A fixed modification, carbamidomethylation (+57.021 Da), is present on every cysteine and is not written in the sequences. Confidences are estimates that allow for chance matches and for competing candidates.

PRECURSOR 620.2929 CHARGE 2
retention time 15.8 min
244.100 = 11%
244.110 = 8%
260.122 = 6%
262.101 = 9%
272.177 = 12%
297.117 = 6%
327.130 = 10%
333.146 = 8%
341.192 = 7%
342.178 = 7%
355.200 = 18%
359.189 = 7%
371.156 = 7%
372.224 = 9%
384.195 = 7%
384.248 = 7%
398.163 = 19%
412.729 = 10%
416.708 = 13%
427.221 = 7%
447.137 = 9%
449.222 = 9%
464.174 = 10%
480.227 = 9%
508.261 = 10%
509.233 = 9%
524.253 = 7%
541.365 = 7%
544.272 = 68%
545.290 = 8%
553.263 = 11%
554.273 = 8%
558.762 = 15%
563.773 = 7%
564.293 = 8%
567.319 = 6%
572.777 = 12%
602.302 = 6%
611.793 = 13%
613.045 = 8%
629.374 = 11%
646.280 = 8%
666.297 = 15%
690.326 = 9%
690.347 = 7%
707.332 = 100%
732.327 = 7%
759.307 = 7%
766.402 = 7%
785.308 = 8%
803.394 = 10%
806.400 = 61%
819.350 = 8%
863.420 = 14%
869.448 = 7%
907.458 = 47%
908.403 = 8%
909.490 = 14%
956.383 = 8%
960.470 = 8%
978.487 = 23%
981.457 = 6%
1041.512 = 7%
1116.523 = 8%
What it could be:
1. SSSATVYGDQPK, secure, 99%
Modified residues: none | Molecular formula: C52H82N14O21 | Theoretical neutral mass: 1238.5779 Da | Matched intensity: 47% | Bonds covered: 6 of 11 | Protein: UDP-glucose 4-epimerase (galE, P09147) | Position in protein: 122-133 | Protein's organism: Escherichia coli | Peptide ends: one end was not made by the enzyme | Stretches of unproven order: G8-D9, Q10-K12
Annotated peaks:
260.122 → internal SAT
262.101 → b3
333.146 → b4
355.200 → y3-NH3
359.189 → internal SATV
372.224 → y3
464.174 → internal YGDQ
524.253 → y10-H2O++
544.272 → y5
611.793 → parent-NH3++
707.332 → y6
806.400 → y7
907.458 → y8
960.470 → y9-H2O
978.487 → y9

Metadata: Species in the dataset: Saccharomyces cerevisiae and Escherichia coli str. K-12 substr. W3110. The sample: extract: newly synthesised protein eluate (amino acid-blocked streptavidin beads). Protease: trypsin. Instrument: Bruker Daltonics timsTOF series.